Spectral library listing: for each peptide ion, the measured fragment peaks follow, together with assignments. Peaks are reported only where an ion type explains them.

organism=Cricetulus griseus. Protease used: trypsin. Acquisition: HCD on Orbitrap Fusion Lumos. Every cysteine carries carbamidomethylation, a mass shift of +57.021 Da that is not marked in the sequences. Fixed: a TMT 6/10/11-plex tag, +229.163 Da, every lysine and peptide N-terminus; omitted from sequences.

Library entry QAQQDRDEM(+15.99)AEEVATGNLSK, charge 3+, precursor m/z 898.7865
230.170 100 tag ion
273.120 7 internal TGN
330.235 17 a1
358.230 35 b1
376.277 44 y1
429.266 17 b2
463.308 68 y2
478.760 9 b6++
536.273 32 b7++
557.326 22 b3
576.393 27 y3
600.795 15 b8++
685.384 18 b4
690.435 18 y4
747.457 52 y5
800.411 40 b5
838.874 19 b12++
848.505 50 y6
877.453 35 parent-CH4SO+++
877.788 77 parent-CH4SO+++ isotope
888.411 7 b13++
919.542 54 y7
939.485 8 b6-NH3
1018.610 19 y8
1054.512 12 b7-NH3
1071.538 10 b7
1147.653 12 y9
1183.555 15 b8-NH3
1347.730 8 y11
1612.742 12 b12-CH4SO
Conf.: 99%

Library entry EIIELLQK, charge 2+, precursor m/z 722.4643
230.170 100 tag ion
331.218 13 a1
356.218 5 internal IIE
359.213 40 b1
376.276 40 y1
444.301 12 a2
472.297 27 b2
504.335 18 y2
585.381 15 b3
617.419 16 y3
714.424 34 b4
730.503 11 y4
827.508 18 b5
859.545 9 y5
940.591 7 b6
972.629 8 y6
Conf.: 99%